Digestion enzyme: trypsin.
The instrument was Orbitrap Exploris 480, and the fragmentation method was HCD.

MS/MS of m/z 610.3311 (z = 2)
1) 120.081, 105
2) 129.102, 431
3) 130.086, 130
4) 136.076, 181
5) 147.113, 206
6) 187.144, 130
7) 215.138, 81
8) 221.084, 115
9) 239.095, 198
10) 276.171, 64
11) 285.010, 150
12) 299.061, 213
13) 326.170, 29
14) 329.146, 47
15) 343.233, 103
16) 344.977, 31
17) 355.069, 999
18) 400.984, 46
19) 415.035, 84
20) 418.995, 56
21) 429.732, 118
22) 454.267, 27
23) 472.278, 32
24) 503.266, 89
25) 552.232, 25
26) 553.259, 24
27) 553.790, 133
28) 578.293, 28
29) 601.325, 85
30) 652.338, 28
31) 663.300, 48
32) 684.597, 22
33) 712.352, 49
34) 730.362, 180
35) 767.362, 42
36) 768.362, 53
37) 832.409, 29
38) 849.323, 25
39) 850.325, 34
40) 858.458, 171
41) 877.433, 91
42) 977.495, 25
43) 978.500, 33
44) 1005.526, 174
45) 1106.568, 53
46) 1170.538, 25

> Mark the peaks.
mz,ion
129.102,y1-H2O
147.113,y1
730.362,y6-H2O
1005.526,y8
553.790,y9++
130.086,y1-NH3
187.144,a2
343.233,b3
877.433,y7
503.266,y8++
601.325,precursor-H2O++
215.138,b2
1106.568,y9
472.278,b4
454.267,b4-H2O

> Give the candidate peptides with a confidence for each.
LTKEQDETKK
Estimated confidence: 99%

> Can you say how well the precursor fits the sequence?
The expected m/z is 610.3301, making the error +1.7 ppm.